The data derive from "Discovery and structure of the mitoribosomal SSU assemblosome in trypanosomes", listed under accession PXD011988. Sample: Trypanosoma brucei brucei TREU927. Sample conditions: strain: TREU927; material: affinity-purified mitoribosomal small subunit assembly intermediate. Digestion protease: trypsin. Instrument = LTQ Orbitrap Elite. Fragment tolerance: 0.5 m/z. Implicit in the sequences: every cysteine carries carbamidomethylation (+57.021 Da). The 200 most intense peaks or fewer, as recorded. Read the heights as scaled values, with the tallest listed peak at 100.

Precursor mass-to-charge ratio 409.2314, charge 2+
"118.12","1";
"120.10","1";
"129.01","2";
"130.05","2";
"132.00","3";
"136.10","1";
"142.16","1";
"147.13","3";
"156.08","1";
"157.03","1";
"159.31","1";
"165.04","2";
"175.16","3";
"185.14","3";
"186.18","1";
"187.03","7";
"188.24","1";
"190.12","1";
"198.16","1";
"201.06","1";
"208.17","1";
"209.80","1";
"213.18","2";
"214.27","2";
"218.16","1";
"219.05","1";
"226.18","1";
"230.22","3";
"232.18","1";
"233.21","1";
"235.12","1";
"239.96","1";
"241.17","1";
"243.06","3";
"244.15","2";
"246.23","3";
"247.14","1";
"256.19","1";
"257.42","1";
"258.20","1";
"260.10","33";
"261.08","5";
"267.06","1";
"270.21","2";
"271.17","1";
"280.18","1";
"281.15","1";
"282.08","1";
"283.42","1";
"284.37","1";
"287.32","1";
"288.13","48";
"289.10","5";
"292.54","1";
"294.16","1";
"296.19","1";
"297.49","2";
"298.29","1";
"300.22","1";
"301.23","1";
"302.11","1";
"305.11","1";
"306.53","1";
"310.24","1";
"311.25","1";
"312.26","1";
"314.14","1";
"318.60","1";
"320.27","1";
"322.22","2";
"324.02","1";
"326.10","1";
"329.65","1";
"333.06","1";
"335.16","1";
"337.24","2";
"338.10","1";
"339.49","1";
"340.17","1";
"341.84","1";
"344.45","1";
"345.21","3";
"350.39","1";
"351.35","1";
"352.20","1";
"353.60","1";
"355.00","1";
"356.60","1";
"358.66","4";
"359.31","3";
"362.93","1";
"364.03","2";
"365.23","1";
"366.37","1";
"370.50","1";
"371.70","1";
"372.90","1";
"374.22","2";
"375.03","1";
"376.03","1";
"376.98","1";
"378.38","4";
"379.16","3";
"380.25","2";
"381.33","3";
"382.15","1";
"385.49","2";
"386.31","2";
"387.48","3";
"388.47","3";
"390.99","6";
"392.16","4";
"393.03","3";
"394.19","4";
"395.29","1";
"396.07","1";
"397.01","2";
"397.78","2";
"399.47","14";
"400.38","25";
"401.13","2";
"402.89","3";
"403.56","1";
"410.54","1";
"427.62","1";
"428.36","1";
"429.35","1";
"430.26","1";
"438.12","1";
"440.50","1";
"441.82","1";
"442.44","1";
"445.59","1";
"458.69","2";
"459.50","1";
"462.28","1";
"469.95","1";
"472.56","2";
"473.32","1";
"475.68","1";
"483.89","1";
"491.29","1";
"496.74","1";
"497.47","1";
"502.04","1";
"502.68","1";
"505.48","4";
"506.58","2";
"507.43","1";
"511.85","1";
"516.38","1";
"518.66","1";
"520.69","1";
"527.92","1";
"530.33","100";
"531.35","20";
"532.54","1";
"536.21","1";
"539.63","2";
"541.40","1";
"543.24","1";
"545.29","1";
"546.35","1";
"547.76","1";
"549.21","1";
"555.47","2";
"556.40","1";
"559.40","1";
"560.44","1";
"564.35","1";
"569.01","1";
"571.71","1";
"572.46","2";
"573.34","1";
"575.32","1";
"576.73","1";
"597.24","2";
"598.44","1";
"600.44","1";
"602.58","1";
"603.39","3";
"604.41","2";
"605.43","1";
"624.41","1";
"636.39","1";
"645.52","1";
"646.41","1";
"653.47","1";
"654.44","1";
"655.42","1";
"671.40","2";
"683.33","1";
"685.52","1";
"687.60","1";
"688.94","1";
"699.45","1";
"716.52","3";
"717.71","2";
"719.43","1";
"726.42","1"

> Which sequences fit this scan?
TWGNLVK, 99%

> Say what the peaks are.
530.33	y5
288.13	b2
260.10	a2
400.38	parent-H2O^2
531.35	y5 iso1
147.13	y1
345.21	b3
246.23	y2
716.52	y6
359.31	y3
270.21	b2-H2O

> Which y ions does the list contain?
y1, y2, y3, y5 and y6.

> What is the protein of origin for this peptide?
TRUD domain-containing protein (TB927.1.1600, Q4GZ59), residues 472 to 478.

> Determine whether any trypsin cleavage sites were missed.
No.

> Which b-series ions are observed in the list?
b2 and b3.